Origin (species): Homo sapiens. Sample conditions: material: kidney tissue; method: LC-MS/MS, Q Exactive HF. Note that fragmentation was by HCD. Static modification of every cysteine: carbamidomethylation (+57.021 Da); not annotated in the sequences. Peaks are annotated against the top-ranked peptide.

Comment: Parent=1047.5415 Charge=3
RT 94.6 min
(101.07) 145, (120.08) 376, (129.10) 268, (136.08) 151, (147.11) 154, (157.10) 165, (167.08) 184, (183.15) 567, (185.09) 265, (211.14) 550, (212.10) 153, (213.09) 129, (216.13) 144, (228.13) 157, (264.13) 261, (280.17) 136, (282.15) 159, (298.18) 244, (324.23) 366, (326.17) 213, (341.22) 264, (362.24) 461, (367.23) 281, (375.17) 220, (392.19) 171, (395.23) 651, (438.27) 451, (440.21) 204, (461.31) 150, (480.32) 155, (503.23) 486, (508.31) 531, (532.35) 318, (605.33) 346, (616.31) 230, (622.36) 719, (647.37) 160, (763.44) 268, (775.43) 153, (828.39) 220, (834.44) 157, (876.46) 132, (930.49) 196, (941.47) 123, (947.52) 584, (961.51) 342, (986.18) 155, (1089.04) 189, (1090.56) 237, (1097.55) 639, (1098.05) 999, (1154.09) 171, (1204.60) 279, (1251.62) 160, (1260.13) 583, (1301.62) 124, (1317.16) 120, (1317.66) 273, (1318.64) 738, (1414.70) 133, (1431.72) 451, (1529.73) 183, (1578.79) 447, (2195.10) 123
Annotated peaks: y1 147.11, y3 362.24, y4 461.31, y5 532.35, y6 647.37, y7 775.43, y8 961.51, y9 1090.56, y10 1204.60, y11 1318.64, y12 1431.72, y13 1578.79, y18^2 1097.55, y19^2 1154.09, y21^2 1260.13, y22^2 1317.16, y25^3 986.18, b2 185.09, b3 282.15, b4 395.23, b5 508.31, b6 622.36, b8 834.44, b9 947.52, y1-H2O 129.10, y11-NH3 1301.62, y12-NH3 1414.70, y18-NH3^2 1089.04, y21-NH3^2 1251.62, b2-H2O 167.08, b3-H2O 264.13, b6-NH3 605.33, b9-NH3 930.49, a2 157.10, a4 367.23, a5 480.32, PI-CO internal 183.15, PI internal 211.14, NP internal 212.10, PD internal 213.09, SK internal 216.13, LN internal 228.13, SPI-H2O internal 280.17, SPI internal 298.18, PIL internal 324.23, PDI internal 326.17, ILN internal 341.22, PYN internal 375.17, PILN internal 438.27, LNPD internal 440.21, PYNQ internal 503.23, PYNQL internal 616.31, imm(Q) 101.07, imm(F) 120.08, imm(Y) 136.08, y18^2 13C 1098.05, y22^2 13C 1317.66
Peptide call: PSPILNPDIPYNQLFINNEWQDAVSKK
Estimated probability: 99%
PTMs: none
Error: +1.5 ppm
Source protein: Aldehyde dehydrogenase X, mitochondrial (ALDH1B1, P30837)
Location: 26-52
Organism: Homo sapiens
Observed mass: 3139.603 Da